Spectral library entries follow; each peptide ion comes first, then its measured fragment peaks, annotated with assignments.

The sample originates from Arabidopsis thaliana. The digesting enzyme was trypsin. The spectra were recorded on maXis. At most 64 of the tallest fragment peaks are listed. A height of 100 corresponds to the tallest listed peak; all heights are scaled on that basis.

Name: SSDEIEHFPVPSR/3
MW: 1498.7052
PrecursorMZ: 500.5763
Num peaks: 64
217.087 6
234.144 5
245.080 7
258.146 9
267.107 9
275.632 7
314.689 9
328.157 5
332.108 7 int SDE
341.190 5 y3-H2O
342.181 19 y3-NH3
359.204 38 y3
386.178 5
401.194 9
406.698 8
418.697 6
420.235 13 y7^2
458.272 8 y4
463.228 6
469.253 6
482.250 6
485.301 6
486.265 7
491.227 10
498.340 25
502.296 29
502.333 69
514.264 15
531.320 9
538.298 6 y5-NH3
539.241 12
555.324 100 y5
565.321 8
571.283 5
575.310 8
625.255 5
628.307 5
628.365 14
639.311 6
647.350 7
650.360 6
663.333 6 y11^2
670.353 39
684.367 5
685.432 6
702.394 32 y6
704.395 7
706.845 9 y12^2
711.293 11
716.401 7
725.436 6
742.401 6
743.334 7
748.397 12
755.440 11
771.330 7
783.442 5
789.410 9
796.445 6
839.454 20 y7
852.428 5
884.376 7
885.416 10
968.494 14 y8
Est. probability: 99%